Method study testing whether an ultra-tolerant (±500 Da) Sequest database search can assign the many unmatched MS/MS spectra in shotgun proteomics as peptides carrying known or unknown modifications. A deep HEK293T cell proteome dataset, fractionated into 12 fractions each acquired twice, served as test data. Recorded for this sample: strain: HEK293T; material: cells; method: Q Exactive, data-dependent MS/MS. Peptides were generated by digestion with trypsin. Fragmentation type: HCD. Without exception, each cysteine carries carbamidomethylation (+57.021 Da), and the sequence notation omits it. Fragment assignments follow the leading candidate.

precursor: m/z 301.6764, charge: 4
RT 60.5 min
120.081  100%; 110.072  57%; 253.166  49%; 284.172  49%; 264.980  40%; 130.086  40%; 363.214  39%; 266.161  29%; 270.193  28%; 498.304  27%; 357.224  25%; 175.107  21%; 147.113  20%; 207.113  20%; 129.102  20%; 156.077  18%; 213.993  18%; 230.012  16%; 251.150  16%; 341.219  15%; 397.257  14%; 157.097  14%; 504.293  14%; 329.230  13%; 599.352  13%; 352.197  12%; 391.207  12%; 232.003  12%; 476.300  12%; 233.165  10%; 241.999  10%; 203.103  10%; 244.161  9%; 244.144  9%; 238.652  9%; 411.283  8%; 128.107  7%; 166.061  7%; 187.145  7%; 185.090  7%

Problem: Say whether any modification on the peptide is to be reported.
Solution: None.

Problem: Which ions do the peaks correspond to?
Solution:
  110.072 imm H
  120.081 imm F
  129.102 y1-H2O
  130.086 y1-NH3
  147.113 y1
  175.107 int TT-CO
  203.103 int TT
  251.150 int IH
  253.166 b2-NH3
  266.161 y2-H2O
  270.193 b2
  284.172 y2
  329.230 a3
  352.197 int TIH
  357.224 b3
  391.207 int RSF
  397.257 y3
  476.300 a4
  498.304 y4
  504.293 b4
  599.352 y5

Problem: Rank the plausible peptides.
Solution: LRSFTTTIHK (99%)

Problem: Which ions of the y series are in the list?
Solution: y1, y2, y3, y4 and y5.

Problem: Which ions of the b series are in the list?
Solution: b2, b3 and b4.